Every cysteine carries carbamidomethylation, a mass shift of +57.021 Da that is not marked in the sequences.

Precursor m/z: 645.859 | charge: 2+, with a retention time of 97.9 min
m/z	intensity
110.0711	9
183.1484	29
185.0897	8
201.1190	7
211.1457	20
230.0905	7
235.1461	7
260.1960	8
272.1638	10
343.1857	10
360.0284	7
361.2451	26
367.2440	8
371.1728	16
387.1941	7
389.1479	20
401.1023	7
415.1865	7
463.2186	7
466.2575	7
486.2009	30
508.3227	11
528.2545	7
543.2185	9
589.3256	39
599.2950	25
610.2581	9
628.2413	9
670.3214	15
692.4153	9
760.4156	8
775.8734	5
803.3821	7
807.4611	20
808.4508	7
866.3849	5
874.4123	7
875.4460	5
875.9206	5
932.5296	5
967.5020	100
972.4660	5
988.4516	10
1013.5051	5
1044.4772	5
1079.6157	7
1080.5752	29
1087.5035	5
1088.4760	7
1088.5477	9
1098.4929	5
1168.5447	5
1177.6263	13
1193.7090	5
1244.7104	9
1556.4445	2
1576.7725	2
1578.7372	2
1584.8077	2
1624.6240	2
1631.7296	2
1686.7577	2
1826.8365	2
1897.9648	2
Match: IPICDIAFTLK
Reliability: firm
Modifications: only the fixed ones | Explained intensity: 56% | Cleavages seen: 8 of 10 | Measured neutral mass: 1289.703 Da
Fragment ions:
ion	m/z
a2	183.1484
b2	211.1457
y2	260.1960
y3	361.2451
internal ICD	389.1479
b4-H2O	466.2575
internal PICD	486.2009
y4	508.3227
y10++	589.3256
b5	599.2950
internal PICDIA	670.3214
y7	807.4611
y8	967.5020
b9-H2O	1013.5051
y9	1080.5752
y10	1177.6263

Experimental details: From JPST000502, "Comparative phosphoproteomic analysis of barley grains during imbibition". Sample conditions: organism: Hordeum vulgare; strain: Golden Promise; material: embryo; extract: phosphopeptide enrichment (HAMMOC, titania). Protease for the digest: trypsin. Acquisition was done on TripleTOF 5600.